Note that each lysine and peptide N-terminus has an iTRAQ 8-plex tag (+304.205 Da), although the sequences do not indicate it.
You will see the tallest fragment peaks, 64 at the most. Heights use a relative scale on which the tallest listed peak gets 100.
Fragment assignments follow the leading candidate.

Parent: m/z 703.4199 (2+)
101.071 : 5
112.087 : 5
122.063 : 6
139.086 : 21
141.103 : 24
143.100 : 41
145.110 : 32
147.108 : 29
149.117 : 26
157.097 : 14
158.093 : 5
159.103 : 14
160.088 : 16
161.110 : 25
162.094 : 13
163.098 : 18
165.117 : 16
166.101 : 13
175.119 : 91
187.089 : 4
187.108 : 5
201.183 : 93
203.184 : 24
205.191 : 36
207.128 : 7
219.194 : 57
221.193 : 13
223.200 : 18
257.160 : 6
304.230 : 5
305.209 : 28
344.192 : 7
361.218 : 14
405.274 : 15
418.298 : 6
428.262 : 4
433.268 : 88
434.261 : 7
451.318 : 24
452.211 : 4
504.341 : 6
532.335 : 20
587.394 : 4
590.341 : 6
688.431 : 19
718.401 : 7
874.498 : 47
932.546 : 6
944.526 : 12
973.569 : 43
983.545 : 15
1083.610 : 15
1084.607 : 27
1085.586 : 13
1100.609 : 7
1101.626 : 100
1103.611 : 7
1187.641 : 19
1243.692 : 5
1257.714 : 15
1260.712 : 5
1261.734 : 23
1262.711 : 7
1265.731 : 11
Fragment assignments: 175.119 [y1], 361.218 [y3], 587.394 [y5], 688.431 [y6], 874.498 [y8], 973.569 [y9], 433.268 [b1], 532.335 [b2], 718.401 [b4], 932.546 [b6], 158.093 [y1-NH3], 257.160 [y2-NH3], 344.192 [y3-NH3], 405.274 [a1], 504.341 [a2], 101.071 [Q immonium], 112.087 [R-NH3 immonium], 305.209 [intact tag]
Call: QVGETLLSVR (0.99)
PTMs: only the fixed ones
Molecular formula: C54[13C]7H108N17[15N]O19
Calculated monoisotopic mass: 1404.8243 Da
Error: +0.6 ppm
Bond coverage: 7 of 9
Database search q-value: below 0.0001
Neutral mass: 1404.825 Da
Order not shown by the fragments: G3-E4, S8-V9

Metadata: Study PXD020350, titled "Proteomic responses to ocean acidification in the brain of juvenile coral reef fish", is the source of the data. Sample source (organism): Acanthochromis polyacanthus. Conditions of this sample: material: whole brain; time: juvenile, 5 weeks old; extract: protein, tryptic peptides, SCX fractionated; mixed channels: control and elevated CO2 (short-term, long-term, inter-generational) for sensitive and tolerant parental phenotypes. The proteins were cleaved with trypsin. The mass spectrometer used for acquisition was Q Exactive HF.